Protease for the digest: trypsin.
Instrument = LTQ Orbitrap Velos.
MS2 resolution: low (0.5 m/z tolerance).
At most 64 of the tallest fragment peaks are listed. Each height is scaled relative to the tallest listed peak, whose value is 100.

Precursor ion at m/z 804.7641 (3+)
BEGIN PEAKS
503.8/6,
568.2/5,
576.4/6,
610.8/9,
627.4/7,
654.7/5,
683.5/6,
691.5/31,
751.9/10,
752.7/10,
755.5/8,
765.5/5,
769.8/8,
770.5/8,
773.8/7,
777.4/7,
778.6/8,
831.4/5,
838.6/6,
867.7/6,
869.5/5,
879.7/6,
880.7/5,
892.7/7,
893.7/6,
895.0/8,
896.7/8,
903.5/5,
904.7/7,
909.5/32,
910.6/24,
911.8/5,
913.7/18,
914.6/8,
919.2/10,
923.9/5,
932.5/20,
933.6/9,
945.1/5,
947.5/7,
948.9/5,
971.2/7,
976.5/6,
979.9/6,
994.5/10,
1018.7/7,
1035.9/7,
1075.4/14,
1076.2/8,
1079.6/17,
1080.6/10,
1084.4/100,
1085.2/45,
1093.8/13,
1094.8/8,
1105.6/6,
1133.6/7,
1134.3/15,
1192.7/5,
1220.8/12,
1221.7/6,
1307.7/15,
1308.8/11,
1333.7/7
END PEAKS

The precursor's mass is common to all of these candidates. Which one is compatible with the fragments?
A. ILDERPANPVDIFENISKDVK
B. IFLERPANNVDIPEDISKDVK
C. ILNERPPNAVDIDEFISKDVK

A. Matched b and y ions stand at 21 for A, 8 for B and 10 for C.

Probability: 99%
Matched peaks: 503.8 b9 2+, 576.4 y5, 610.8 b11 2+, 627.4 b5, 691.5 y18 3+, 752.7 y13 2+, 909.5 b8, 910.6 b8 isotope, 919.2 b16 2+, 932.5 y8, 933.6 y8 isotope, 1079.6 y9, 1080.6 y9 isotope, 1084.4 b19 2+, 1093.8 y19 2+, 1105.6 b10, 1133.6 b20 2+, 1192.7 y10, 1307.7 y11, 1308.8 y11 isotope, 1333.7 b12